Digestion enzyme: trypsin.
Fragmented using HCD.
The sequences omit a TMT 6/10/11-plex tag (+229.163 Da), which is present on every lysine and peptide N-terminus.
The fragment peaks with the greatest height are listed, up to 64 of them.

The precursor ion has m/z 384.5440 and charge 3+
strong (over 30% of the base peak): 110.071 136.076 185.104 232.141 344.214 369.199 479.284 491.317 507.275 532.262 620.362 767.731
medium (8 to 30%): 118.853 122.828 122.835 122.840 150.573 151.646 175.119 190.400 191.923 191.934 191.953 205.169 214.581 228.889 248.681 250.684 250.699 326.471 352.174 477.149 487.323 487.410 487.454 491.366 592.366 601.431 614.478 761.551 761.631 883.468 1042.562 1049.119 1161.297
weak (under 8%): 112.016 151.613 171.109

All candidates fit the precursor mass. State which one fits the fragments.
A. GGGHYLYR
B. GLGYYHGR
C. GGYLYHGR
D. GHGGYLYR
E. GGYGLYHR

Candidate C: GGYLYHGR. Matching b and y ions: 2 for A, 6 for B, 8 for C, 1 for D and 3 for E.

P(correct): 98%
Matched peaks: 110.071 (Imm-H), 136.076 (Imm-Y), 175.119 (y1), 185.104 (y3²⁺), 232.141 (y2), 344.214 (b2), 352.174 (y3-NH3), 369.199 (y3), 479.284 (a3), 507.275 (b3), 532.262 (y4), 592.366 (a4), 620.362 (b4)